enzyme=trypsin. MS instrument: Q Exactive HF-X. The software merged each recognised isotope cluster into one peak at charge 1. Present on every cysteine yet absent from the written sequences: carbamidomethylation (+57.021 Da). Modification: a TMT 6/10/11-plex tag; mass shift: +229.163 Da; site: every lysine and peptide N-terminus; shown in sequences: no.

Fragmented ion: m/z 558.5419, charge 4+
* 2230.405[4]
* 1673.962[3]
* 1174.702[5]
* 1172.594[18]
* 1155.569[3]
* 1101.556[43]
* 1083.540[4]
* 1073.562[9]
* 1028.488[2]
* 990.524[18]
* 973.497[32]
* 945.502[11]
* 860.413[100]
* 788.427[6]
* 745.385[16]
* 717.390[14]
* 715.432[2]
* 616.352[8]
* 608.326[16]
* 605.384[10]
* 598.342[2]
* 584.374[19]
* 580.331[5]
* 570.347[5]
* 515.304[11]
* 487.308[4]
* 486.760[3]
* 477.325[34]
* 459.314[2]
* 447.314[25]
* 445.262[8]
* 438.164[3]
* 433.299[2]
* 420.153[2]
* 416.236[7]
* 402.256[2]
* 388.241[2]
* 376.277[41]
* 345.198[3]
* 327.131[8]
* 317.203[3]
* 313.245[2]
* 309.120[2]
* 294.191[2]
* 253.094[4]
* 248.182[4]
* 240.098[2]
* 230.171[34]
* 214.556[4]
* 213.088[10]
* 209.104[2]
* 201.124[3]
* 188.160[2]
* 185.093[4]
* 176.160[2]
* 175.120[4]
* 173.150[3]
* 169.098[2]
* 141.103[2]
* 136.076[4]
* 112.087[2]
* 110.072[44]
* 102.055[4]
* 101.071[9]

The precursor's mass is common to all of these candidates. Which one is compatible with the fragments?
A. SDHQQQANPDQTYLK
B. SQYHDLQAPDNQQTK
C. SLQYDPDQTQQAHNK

Answer: B
b and y ions matched to peaks: 2 for A, 11 for B and 2 for C.

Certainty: confident
Identified fragments: 376.277 -> y1; 477.325 -> y2; 605.384 -> y3; 317.203 -> b1; 445.262 -> b2; 608.326 -> b3; 745.385 -> b4; 860.413 -> b5; 973.497 -> b6; 1101.556 -> b7; 1172.594 -> b8; 459.314 -> y2-H2O; 294.191 -> y3-H2O²⁺; 715.432 -> y4-H2O; 1083.540 -> b7-H2O; 1155.569 -> b8-NH3; 580.331 -> a3; 717.390 -> a4; 945.502 -> a6; 1073.562 -> a7; 141.103 -> int AP-CO; 169.098 -> int AP; 185.093 -> int PD-CO; 213.088 -> int PD; 253.094 -> int HD; 327.131 -> int PDN; 101.071 -> Q immonium; 110.072 -> H immonium; 136.076 -> Y immonium; 230.171 -> intact tag